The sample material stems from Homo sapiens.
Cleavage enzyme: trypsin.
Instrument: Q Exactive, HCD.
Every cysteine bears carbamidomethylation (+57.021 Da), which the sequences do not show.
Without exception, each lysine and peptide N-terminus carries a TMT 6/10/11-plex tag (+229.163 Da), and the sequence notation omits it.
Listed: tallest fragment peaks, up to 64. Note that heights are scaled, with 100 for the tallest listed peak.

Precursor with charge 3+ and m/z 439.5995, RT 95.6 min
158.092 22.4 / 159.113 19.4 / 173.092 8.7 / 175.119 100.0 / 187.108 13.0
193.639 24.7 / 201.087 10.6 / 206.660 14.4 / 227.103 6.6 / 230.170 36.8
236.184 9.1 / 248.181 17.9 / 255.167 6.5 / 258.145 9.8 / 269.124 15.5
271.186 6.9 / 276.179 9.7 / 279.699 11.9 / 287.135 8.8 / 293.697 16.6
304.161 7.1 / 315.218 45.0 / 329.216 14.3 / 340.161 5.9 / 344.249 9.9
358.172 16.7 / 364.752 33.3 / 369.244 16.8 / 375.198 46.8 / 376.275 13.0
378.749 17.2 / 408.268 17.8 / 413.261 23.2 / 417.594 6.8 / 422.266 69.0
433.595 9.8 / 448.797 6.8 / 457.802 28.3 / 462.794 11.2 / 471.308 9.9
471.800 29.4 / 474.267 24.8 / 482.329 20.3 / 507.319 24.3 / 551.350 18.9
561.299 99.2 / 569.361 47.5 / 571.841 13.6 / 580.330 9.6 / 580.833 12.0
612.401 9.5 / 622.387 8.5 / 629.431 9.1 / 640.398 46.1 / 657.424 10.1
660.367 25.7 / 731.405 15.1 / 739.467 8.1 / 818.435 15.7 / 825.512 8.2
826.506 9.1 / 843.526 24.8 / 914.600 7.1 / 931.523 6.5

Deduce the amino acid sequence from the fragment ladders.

Neutral mass 1315.777 Da (precursor m/z 439.5995, 3+).

Reading the y ions from the C-terminus, with water plus a proton (19.018) as the start:
y1 175.119: +156.101 = R
y2 304.161: +129.042 = E
y3 375.198: +71.037 = A
y4 474.267: +99.069 = V
y5 561.299: +87.032 = S
y6 660.367: +99.068 = V
y7 731.405: +71.038 = A
y8 818.435: +87.030 = S
y9 931.523: +113.088 = L/I
Delta mass, final y ion to intact peptide (MH+): 385.26 = R with the terminal +229.16

b ions in order from the N-terminus, measured from a proton (1.007):
b? 657.424: +656.417 = unidentified residues
b? 843.526: +186.102 = a gap, perhaps S + V

Answer: the peptide is RISAVSVAER, with calculated mass 1315.777 Da. The steps do not tell L from I, so the letters chosen there are not shown by the ladders.

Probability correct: 0.99
Annotated peaks:
158.09	y1-NH3
159.11	internal VS-CO
173.09	internal AE-CO
175.12	y1
187.11	internal VS
193.64	b1++
201.09	internal AE
230.17	intact tag
258.15	internal SAV
287.14	y2-NH3
293.70	b3++
304.16	y2
329.22	b4++
358.17	y3-NH3
375.20	y3
378.75	b5++
413.26	b6-H2O++
422.27	b6++
433.60	precursor-H2O+++
462.79	b7-H2O++
471.80	b7++
474.27	y4
482.33	b2-NH3
507.32	b8++
561.30	y5
569.36	b3-NH3
571.84	b9++
629.43	a4
640.40	b4-NH3
657.42	b4
660.37	y6
731.41	y7
739.47	b5-NH3
818.44	y8
825.51	b6-H2O
826.51	b6-NH3
843.53	b6
931.52	y9